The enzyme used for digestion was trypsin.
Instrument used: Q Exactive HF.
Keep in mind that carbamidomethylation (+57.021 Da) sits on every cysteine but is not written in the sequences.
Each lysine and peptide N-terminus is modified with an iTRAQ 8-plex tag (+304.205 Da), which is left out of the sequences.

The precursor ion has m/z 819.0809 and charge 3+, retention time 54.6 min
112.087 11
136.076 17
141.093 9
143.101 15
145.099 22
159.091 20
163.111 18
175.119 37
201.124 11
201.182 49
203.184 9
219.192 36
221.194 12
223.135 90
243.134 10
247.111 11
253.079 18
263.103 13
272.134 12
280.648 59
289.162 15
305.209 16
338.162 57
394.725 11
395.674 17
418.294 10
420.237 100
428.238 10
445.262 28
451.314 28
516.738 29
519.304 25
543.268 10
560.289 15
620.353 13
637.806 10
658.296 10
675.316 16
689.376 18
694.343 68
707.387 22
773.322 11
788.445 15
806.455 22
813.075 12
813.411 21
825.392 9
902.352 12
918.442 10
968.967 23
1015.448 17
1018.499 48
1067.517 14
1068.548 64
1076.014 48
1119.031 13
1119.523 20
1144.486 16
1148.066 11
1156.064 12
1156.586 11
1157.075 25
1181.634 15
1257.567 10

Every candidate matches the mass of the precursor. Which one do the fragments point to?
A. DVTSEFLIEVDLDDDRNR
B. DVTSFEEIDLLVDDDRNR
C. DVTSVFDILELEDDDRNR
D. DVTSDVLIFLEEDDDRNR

C fits best. Matched b and y ion counts: 16 for A, 16 for B, 23 for C and 16 for D.

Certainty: confident, 99%
Peak labels: 112.087 -> R-NH3 immonium, 175.119 -> y1+, 201.124 -> int(VT), 223.135 -> y3++, 243.134 -> int(LE), 263.103 -> int(FD), 272.134 -> y2-NH3+, 280.648 -> y4++, 289.162 -> y2+, 338.162 -> y5++, 395.674 -> y6++, 420.237 -> b1+, 428.238 -> y3-NH3+, 445.262 -> y3+, 516.738 -> y8++, 519.304 -> b2+, 543.268 -> y4-NH3+, 560.289 -> y4+, 620.353 -> b3+, 637.806 -> y10++, 658.296 -> y5-NH3+, 675.316 -> y5+, 689.376 -> b4-H2O+, 694.343 -> y11++, 707.387 -> b4+, 773.322 -> y6-NH3+, 788.445 -> b5-H2O+, 806.455 -> b5+, 813.075 -> precursor-H2O+++, 813.411 -> precursor-NH3+++, 825.392 -> y13++, 902.352 -> y7-NH3+, 918.442 -> y15++, 968.967 -> y16++, 1015.448 -> y8-NH3+, 1018.499 -> y17++, 1068.548 -> b7+, 1144.486 -> y9-NH3+, 1181.634 -> b8+, 1257.567 -> y10-NH3+